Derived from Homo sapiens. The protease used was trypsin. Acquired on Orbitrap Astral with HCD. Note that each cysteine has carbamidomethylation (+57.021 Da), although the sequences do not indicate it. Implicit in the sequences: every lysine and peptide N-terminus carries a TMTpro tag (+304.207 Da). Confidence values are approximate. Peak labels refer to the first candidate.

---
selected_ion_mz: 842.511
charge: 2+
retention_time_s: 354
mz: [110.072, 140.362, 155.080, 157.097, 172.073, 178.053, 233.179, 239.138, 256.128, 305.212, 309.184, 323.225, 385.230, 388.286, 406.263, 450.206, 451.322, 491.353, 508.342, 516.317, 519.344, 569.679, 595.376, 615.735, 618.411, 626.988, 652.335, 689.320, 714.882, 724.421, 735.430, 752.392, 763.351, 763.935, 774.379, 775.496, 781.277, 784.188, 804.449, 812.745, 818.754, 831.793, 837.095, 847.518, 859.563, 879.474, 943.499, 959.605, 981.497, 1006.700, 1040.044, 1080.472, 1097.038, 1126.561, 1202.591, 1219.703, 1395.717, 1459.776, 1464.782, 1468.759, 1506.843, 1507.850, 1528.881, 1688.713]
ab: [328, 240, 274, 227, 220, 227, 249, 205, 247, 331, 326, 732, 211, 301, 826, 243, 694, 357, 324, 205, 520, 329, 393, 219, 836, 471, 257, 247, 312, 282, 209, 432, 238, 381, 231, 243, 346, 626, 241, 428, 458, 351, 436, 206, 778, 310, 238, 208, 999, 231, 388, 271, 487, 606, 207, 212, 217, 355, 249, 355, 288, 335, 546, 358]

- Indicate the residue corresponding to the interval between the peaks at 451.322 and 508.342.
  Taking the difference yields 57.020, in agreement with glycine (G), residue mass 57.021.

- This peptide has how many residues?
  10 residues.

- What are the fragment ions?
  b3: 618.411
b1: 406.263
b5: 859.563
y1: 451.322
b2: 519.344
a2: 491.353
y2: 508.342
y4: 724.421

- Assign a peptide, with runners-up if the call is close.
  TLVLQTSEGK (98%)